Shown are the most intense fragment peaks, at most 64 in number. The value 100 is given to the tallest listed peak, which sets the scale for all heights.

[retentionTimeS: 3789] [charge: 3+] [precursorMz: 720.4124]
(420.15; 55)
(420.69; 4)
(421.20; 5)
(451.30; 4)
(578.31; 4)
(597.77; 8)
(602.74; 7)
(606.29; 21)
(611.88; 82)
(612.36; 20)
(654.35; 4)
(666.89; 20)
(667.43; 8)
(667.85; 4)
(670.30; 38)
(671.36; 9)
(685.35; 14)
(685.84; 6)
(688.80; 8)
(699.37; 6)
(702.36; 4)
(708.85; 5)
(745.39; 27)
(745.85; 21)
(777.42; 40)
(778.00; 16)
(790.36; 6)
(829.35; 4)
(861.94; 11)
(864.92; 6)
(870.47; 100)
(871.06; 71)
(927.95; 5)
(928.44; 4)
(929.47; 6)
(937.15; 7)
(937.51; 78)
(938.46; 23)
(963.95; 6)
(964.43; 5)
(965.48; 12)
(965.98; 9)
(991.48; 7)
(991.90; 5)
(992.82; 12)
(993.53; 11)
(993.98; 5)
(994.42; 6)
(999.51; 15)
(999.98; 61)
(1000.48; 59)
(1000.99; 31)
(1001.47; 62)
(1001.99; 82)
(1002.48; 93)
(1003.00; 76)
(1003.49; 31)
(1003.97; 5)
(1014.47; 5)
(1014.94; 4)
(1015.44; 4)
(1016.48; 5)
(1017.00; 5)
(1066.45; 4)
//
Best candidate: [TMTpro]-DWPSK[TMTpro]PGLPAAQQR
Assignment confidence: 0.99
Mods: a TMTpro tag on the N-terminus and a TMTpro tag on K5 | Calculated mass: 2158.2144 Da | Share of listed intensity explained: 38% | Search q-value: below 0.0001 | Protein match: Glycoside hydrolase (KY5_1385c, A0A291Q4G2) | Location: 52-65
Ion assignments:
| m/z | ion |
|---|---|
| 670.30 | y6 |
| 420.69 | y8 2+ |
| 937.51 | y9 |
| 777.42 | y12 2+ |
| 870.47 | y13 2+ |
| 420.15 | b1 |
| 606.29 | b2 |
| 790.36 | b4 |
| 611.88 | b5 2+ |
| 745.39 | b8 2+ |
| 864.92 | b11 2+ |
| 992.82 | b13 2+ |
| 578.31 | a2 |
| 685.35 | y10 2+ or b3-H2O |
| 861.94 | y13-NH3 2+ or y13-H2O 2+ |
| 671.36 | y6 M+1 |
| 938.46 | y9 M+1 |

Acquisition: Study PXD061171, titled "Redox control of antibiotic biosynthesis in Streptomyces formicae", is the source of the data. Sample: Streptomyces formicae. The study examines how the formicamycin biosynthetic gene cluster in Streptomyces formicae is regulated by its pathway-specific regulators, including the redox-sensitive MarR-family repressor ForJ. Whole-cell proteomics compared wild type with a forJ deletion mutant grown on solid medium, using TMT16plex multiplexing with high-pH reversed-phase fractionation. Recorded for this sample: material: whole-cell biomass; medium: SFM agar; time: 5 days growth. The digesting enzyme was trypsin. Mass spectrometer: Orbitrap Eclipse. Fragmentation method: CID. Fragment tolerance: 0.5 m/z.